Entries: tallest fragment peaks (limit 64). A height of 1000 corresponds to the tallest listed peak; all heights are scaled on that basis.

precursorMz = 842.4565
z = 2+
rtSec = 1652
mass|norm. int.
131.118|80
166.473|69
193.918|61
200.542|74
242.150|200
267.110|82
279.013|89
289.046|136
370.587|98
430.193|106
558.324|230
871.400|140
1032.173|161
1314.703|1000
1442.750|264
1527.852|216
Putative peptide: LQQSGDELVRPGASVK
Confidence: 90%
Could also be: none
Modified residues: none
Formula: C71H122N22O25
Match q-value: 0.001
Observed mass: 1682.898 Da
Stretches of unproven order: L1-Q2, S4-R10, P11-K16
Fragment ions:
* 242.150 = b2
* 558.324 = y6
* 1314.703 = y13
* 1442.750 = y14

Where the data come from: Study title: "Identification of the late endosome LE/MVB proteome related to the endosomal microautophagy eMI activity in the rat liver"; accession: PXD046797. Species: Rattus norvegicus. Liver subcellular fractions isolated by density gradient centrifugation; NP-40 solubilisation; co-immunoprecipitation with anti-Hsc70 or isotype IgG on protein A/G agarose; in-solution trypsin digestion; nanoLC-MS/MS on Q Exactive. Enzyme used for proteolysis: trypsin.